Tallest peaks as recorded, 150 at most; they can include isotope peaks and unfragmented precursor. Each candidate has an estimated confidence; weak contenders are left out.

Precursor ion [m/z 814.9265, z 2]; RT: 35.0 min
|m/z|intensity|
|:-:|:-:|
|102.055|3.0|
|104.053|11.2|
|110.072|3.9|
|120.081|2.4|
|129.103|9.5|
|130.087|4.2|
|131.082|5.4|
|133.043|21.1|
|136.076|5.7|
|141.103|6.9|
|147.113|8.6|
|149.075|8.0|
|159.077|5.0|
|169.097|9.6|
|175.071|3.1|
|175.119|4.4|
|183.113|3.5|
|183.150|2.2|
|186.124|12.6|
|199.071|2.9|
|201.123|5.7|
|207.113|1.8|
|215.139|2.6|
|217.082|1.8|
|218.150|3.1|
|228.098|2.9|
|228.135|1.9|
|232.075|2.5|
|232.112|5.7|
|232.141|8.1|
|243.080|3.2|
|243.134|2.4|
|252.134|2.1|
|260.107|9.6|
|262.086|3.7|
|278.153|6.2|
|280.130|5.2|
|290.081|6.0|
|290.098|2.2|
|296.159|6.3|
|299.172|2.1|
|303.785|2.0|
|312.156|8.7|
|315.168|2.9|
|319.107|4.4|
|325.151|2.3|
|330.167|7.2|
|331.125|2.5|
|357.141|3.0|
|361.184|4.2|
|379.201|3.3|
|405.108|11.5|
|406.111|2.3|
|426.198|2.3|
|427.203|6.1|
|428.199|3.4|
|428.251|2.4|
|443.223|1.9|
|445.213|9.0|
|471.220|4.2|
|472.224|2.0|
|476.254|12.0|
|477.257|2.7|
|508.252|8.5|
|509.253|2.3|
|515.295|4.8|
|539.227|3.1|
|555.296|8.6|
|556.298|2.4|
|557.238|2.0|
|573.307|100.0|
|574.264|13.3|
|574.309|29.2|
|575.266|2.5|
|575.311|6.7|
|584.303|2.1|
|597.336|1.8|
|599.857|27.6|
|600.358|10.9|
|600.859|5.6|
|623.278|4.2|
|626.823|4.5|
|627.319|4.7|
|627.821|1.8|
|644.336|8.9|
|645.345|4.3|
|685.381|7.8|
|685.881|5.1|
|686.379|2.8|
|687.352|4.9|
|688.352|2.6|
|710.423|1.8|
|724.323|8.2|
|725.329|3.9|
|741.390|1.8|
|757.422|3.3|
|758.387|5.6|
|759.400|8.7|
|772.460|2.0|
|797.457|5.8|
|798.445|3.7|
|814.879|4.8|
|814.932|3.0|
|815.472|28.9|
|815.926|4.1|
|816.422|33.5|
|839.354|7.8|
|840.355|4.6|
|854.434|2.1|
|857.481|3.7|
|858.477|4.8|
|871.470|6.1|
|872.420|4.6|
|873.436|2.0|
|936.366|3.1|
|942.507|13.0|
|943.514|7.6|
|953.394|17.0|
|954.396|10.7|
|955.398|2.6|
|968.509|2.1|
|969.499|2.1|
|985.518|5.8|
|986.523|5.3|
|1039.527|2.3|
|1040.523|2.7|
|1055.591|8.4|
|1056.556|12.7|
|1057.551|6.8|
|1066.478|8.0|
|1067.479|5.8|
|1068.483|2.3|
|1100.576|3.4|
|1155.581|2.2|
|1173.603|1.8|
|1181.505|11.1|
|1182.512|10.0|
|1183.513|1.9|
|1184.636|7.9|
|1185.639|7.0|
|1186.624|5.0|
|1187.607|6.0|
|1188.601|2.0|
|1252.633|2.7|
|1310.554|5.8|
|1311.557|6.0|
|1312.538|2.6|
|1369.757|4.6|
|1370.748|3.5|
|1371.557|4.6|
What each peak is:
147.113: y_1 +K
278.153: y_2 +M
379.201: y_3 +T
476.254: y_4 +P
573.307: y_5 +P
757.422: y_7 +LA
871.470: y_8 +N
942.507: y_9 +A
1055.591: y_10 +I
1184.636: y_11 +E
1369.757: y_12 +K(+57.02)
685.381: y_12++
260.107: b_2 +MQ
574.264: b_4 +K(+57.02)E
687.352: b_5 +I
758.387: b_6 +A
985.518: b_8 +NL
1056.556: b_9 +A
129.103: y_1-H2O
130.087: y_1-NH3
555.296: y_5-H2O
627.319: y_6-NH3
584.303: y_11-NH3++
243.080: b_2-NH3
428.199: b_3-NH3
557.238: b_4-NH3
1039.527: b_9-NH3
232.112: a_2
814.932: parent++
141.103: int. AP-CO
169.097: int. AP
215.139: int. EI-CO
228.135: int. NL
243.134: int. EI
296.159: int. PPT
299.172: int. IAN
315.168: int. K(+57.02)E
427.203: int. PPTM
428.251: int. K(+57.02)EI
443.223: int. QK(+57.02)E
102.055: E immonium
104.053: M immonium
477.257: y_4 isotope
556.298: y_5-H2O isotope
574.309: y_5 isotope
575.266: b_4 isotope
575.311: y_5 2nd isotope
685.881: y_12++ isotope
686.379: y_12++ 2nd isotope
688.352: b_5 isotope
943.514: y_9 isotope
986.523: b_8 isotope
1040.523: b_9-NH3 isotope
1057.551: b_9 isotope
1185.639: y_11 isotope
Peptide candidates:
1. MQK(+57.02)EIANLAPPTMK 0.90
PTMs: carbamidomethylation on K3
Elemental formula: C70H121N19O21S2
Matched intensity: 44%
Bond coverage: 12 of 13
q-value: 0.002
Protein match: Actin, cytoplasmic-like (LOC116301916, A0A6P8IJM9)
Precursor neutral mass: 1627.838 Da

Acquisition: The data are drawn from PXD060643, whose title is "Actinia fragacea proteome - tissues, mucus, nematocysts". Organism: Actinia fragacea. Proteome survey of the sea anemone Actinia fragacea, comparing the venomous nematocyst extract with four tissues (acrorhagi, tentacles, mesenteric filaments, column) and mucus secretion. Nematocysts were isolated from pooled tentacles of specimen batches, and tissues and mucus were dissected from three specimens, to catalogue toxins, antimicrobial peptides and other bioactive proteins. The sample: extract: SDT buffer protein extract, trypsin digest. Protein digestion was performed with trypsin. These are HCD spectra acquired on Q Exactive HF.